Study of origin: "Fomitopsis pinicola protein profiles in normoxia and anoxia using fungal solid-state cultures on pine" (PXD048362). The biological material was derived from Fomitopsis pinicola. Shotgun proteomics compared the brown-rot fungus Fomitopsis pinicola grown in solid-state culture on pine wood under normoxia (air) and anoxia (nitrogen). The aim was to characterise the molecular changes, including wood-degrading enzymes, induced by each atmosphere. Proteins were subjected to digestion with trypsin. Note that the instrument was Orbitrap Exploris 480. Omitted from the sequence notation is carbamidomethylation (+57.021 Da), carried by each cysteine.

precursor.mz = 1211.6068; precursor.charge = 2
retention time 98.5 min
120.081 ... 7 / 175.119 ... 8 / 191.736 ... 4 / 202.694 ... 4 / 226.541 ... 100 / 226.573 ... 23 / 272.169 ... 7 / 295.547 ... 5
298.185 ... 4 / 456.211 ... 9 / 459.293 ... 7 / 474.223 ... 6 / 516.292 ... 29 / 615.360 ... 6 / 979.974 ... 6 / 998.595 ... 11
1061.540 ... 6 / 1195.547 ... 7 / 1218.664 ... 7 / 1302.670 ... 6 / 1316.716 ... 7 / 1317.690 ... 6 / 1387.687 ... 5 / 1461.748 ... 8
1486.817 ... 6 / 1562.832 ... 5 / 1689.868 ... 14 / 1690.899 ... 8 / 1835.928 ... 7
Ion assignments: y(1) 175.119; y(2) 272.169; y(4) 516.292; y(5) 615.360; y(10) 1218.664; y(12) 1461.748; y(14) 1689.868; imm. F 120.081
Likeliest peptide: FDGSLNVDLNEFQTNLVPFPR
Confidence: 0.90
Runners-up: none found
Modifications: none
Molecular formula: C110H164N28O34
Calculated mass: 2421.1965 Da
Precursor mass error: +1.1 ppm
Backbone bonds with an ion: 7 of 20
Observed mass: 2421.199 Da
Stretches of unproven order: F1-V7, D8-L9, N10-E11, F12-L16, P18-F19